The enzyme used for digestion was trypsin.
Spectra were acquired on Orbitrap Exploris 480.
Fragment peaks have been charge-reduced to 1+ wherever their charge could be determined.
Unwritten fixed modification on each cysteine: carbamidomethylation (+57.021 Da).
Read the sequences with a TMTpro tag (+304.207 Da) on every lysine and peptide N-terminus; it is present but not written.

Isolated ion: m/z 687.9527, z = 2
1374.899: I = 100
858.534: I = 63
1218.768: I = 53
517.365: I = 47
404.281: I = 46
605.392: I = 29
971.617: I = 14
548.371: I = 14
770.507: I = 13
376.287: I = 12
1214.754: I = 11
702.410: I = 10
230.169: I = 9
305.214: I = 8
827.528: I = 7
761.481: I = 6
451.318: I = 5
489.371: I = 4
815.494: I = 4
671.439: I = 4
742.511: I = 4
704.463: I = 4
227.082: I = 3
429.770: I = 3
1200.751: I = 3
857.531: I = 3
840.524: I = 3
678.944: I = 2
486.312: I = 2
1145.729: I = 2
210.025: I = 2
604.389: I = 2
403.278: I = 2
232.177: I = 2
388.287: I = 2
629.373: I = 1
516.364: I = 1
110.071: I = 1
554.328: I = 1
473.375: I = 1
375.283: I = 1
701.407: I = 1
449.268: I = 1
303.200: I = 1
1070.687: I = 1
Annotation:
305.214 intact tag
376.287 a1
404.281 b1
429.770 y6^2
451.318 y1
486.312 y7^2
489.371 a2
517.365 b2
548.371 y2
605.392 y3
671.439 b4
678.944 parent-H2O^2
704.463 y4
742.511 a5
761.481 y5
770.507 b5
827.528 b6
858.534 y6
971.617 y7
1374.899 parent
Assignment: VLPGVGPK [high, 99%]
Modifications: only the fixed ones | Monoisotopic mass: 1373.8892 Da | Mass error: +1.2 ppm | Bonds covered: 7 of 7 | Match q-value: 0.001 | Neutral mass: 1373.891 Da | Residues whose order the peaks leave open: none